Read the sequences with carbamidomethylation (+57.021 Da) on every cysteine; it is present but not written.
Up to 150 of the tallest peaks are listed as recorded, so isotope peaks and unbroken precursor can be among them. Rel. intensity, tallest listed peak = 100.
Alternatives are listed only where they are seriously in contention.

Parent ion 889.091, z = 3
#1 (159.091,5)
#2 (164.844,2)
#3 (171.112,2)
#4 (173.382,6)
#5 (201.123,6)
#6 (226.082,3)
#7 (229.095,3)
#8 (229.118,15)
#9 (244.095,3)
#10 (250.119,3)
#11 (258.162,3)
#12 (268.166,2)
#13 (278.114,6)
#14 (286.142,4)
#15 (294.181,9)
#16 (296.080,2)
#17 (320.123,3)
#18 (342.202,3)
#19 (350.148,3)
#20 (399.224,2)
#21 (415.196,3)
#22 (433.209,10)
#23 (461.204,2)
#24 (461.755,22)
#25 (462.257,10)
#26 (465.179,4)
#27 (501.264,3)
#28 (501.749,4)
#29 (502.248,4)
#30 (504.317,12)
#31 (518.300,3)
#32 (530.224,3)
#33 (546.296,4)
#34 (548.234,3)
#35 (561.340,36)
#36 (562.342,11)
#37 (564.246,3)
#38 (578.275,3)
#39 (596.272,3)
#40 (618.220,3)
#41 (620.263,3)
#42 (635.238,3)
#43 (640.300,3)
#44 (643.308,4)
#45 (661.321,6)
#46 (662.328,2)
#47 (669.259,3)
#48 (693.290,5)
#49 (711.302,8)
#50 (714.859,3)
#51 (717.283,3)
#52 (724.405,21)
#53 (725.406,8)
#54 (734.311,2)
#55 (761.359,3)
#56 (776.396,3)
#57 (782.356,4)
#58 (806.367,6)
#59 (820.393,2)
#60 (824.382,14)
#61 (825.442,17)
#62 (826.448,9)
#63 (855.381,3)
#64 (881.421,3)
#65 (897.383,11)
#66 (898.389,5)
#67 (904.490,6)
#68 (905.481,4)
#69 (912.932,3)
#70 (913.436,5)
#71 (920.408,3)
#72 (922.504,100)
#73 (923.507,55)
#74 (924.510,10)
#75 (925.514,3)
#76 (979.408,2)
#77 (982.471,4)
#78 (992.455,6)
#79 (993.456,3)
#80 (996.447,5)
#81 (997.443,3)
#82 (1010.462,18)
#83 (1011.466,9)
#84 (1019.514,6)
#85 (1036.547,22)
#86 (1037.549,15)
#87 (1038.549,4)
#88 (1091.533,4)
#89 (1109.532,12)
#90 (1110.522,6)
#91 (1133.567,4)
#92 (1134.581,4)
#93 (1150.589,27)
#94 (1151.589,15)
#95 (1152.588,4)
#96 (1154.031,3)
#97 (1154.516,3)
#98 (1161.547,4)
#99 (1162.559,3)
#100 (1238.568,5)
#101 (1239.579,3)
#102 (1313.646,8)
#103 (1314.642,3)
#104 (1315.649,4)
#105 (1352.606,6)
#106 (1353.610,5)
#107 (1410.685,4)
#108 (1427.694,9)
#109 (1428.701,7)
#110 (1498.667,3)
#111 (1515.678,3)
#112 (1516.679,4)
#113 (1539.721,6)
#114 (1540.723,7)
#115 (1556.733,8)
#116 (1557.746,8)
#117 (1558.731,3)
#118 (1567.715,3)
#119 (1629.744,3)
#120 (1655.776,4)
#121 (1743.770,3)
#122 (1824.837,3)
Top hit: IDLGFDYWVENYNNPTYGPLFK [confident]
Modified residues: none | Share of listed intensity explained: 78% | Source protein: Periplasmic oligopeptide-binding protein (oppA, A0A0D8FXN5) | Position in protein: 346-367 | Organism: Ferrimicrobium acidiphilum | Peptide ends: one end was not made by the enzyme
Interpreted peaks:
m/z 922.504: y8
m/z 923.507: y8 iso1
m/z 561.340: y5
m/z 1150.589: y10
m/z 1036.547: y9
m/z 461.755: y8++
m/z 724.405: y6
m/z 1010.462: b8
m/z 1151.589: y10 iso1
m/z 1037.549: y9 iso1
m/z 229.118: b2
m/z 824.382: b7
m/z 504.317: y4
m/z 1109.532: b9
m/z 562.342: y5 iso1
m/z 433.209: int. DLGF
m/z 462.257: y8++ iso1
m/z 924.510: y8 iso2
m/z 1011.466: b8 iso1
m/z 294.181: y2
m/z 1427.694: y12
m/z 725.406: y6 iso1
m/z 1557.746: y13 iso1
m/z 1313.646: y11
m/z 1556.733: y13
m/z 1540.723: y13-NH3 iso1
m/z 1428.701: y12 iso1
m/z 904.490: y8-H2O
m/z 661.321: b6
m/z 1352.606: b11
m/z 992.455: b8-H2O
m/z 1539.721: y13-NH3
m/z 278.114: int. NY
m/z 1019.514: y9-NH3
m/z 201.123: a2
m/z 806.367: b7-H2O
m/z 159.091: Imm-W
m/z 913.436: y15-NH3++ iso1
m/z 1238.568: b10
m/z 1353.610: b11 iso1
m/z 982.471: a8
m/z 546.296: b5
m/z 1315.649: y11 iso2
m/z 1133.567: y10-NH3
m/z 905.481: y8-NH3
m/z 1516.679: b12 iso1
m/z 1152.588: y10 iso2
m/z 1038.549: y9 iso2
m/z 643.308: b6-H2O
m/z 465.179: int. DYW
m/z 286.142: int. DLG
m/z 1515.678: b12
m/z 1154.031: y19-NH3++
m/z 350.148: int. YW
m/z 1239.579: b10 iso1
m/z 518.300: a5
m/z 250.119: int. NY-CO
m/z 1314.642: y11 iso1
m/z 415.196: int. WVE
m/z 1743.770: b14
m/z 564.246: int. DYWV
m/z 226.082: int. EN-H2O
m/z 925.514: y8 iso3
m/z 912.932: y15-NH3++
m/z 993.456: b8-H2O iso1
m/z 229.095: int. NN
m/z 342.202: b3
m/z 320.123: int. GFD
m/z 244.095: int. EN
m/z 399.224: b4
m/z 662.328: b6 iso1
m/z 268.166: int. GPL
m/z 171.112: int. LG

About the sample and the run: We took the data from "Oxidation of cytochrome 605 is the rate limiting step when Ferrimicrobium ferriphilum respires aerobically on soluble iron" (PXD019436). Sample from Ferrimicrobium acidiphilum DSM 19497. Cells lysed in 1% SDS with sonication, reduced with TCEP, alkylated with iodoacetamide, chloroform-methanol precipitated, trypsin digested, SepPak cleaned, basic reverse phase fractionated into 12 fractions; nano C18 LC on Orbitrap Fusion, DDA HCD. Recorded for this sample: strain: DSM 19497; material: cells. Proteolysis was carried out with trypsin. Spectra were acquired by HCD fragmentation; the instrument was Orbitrap Fusion.